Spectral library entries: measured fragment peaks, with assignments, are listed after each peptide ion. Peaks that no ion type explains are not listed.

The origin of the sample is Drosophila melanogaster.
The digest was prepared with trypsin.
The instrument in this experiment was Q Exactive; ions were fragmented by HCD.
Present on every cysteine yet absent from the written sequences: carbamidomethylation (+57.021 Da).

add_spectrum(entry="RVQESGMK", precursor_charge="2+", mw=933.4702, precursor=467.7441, mz_array=[101.072,102.056,104.053,112.087,129.103,130.087,147.113,239.151,256.177,260.143,278.153,291.653,384.236,422.209,485.284,513.276,572.316,600.311,629.338,640.306,657.333,760.377,788.371], intensity_array=[57,164,409,97,1000,808,692,84,81,60,92,81,166,83,140,241,95,82,357,139,695,608,102], annotation=["imm. Q","imm. E","imm. M","imm. R-17","y1-18","y1-17","y1","b2-17","b2","y2-18","y2","b5-18^2","b3","y4","a4","b4","a5","b5","a6","b6-17","b6","a7","b7"])
Match confidence: 99%

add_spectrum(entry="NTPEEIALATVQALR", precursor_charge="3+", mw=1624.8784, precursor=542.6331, mz_array=[101.071,102.055,157.133,158.092,173.128,175.119,185.128,188.102,199.108,201.123,216.097,227.102,228.134,259.092,271.175,288.202,328.148,356.144,359.239,469.290,487.298,540.265,553.225,586.367,653.354,666.307,667.299,687.414,737.343,738.336,740.447,741.431,758.451,853.523,871.539,924.557,942.568], intensity_array=[218,103,235,148,364,599,208,546,385,147,266,583,156,119,113,127,90,1000,364,95,911,249,114,493,100,145,121,736,224,156,190,97,715,129,243,114,211], annotation=["imm. Q","imm. E","internal IA-28","y1-17","internal TV-28","y1","internal IA","a2","internal TP","internal TV","b2","internal PE","internal VQ","internal EE","y2-17","y2","internal TPE","internal PEE","y3","y4-18","y4","internal PEEIA","b5-18","y5","internal PEEIAL","b6-18","b6-17","y6","b7-18","b7-17","y7-18","y7-17","y7","y8-18","y8","y9-18","y9"])
Match confidence: 99%

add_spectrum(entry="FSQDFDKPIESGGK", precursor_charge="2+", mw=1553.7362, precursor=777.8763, mz_array=[101.071,102.055,120.081,129.102,130.086,147.113,183.149,186.123,198.087,204.134,207.112,211.144,215.139,216.098,235.107,243.134,244.092,244.128,261.156,263.103,330.173,331.124,340.187,345.152,348.188,427.220,459.218,477.230,590.311,669.355,687.367,815.464,930.491,1077.559,1192.573], intensity_array=[311,50,1000,783,197,268,213,61,46,164,220,173,68,160,157,43,211,92,182,69,42,196,127,49,373,63,153,246,51,112,700,175,103,69,61], annotation=["imm. Q","imm. E","imm. F","y1-18","y1-17","y1","internal PI-28","y2-18","internal SQ-18","y2","a2","internal PI","internal IE-28","internal SQ","b2","internal IE","internal QD","y3-17","y3","internal DF","y4-18","internal SQD","internal PIE","b3-18","y4","internal PIES","y5-18","y5","y6","y7-18","y7","y8","y9","y10","y11"])
Match confidence: 99%